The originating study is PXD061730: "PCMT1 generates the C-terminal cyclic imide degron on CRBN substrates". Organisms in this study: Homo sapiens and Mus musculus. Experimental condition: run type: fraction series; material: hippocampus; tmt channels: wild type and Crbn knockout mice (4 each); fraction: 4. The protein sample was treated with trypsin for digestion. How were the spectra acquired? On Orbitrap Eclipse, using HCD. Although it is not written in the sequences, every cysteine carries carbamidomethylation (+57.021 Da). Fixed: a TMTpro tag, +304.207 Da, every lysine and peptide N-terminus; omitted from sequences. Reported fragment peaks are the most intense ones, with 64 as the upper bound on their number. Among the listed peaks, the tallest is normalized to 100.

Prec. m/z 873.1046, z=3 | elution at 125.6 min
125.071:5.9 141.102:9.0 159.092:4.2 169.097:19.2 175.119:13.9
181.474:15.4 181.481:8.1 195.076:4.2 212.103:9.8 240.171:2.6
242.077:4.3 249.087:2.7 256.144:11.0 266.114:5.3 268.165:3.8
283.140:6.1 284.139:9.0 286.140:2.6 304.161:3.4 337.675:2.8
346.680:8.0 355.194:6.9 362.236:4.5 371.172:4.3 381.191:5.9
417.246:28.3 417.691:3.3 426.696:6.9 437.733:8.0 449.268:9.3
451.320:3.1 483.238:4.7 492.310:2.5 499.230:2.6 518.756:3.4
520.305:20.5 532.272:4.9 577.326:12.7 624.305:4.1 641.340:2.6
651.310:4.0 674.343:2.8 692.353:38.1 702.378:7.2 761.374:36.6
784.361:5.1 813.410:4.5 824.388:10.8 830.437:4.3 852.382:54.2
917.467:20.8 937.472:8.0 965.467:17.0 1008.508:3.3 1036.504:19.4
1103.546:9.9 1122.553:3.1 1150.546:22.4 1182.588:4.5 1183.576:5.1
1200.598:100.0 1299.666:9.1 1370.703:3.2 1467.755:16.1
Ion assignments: 141.102 = int. PA-CO | 159.092 = immonium W | 169.097 = int. PA | 175.119 = y1 | 212.103 = int. NP | 256.144 = int. PW-CO | 268.165 = int. PAV | 283.140 = int. ANP | 284.139 = int. PW | 286.140 = int. GID | 304.161 = y2 | 362.236 = b1 | 371.172 = int. PWS | 417.246 = y3 | 449.268 = b2 | 492.310 = a3 | 499.230 = int. PWSQ | 520.305 = b3 | 532.272 = y4 | 577.326 = b4 | 674.343 = b5-H2O | 692.353 = b5 | 702.378 = y6 | 813.410 = y7-NH3 | 824.388 = a6 | 830.437 = y7 | 852.382 = b6 | 917.467 = y8 | 937.472 = a7 | 965.467 = b7 | 1008.508 = a8 | 1036.504 = b8 | 1103.546 = y9 | 1122.553 = a9 | 1150.546 = b9 | 1182.588 = y10-H2O | 1183.576 = y10-NH3 | 1200.598 = y10 | 1299.666 = y11 | 1370.703 = y12 | 1467.755 = y13
Suggested sequence: GSAGDCLANPAVPWSQGIDIER
Estimated confidence: 99%
PTMs: only the fixed ones; Elemental formula: C106[13C]7H178N30[15N]2O37S; Precursor error: -0.3 ppm; Matched intensity: 78%; Backbone bonds with an ion: 20 of 21; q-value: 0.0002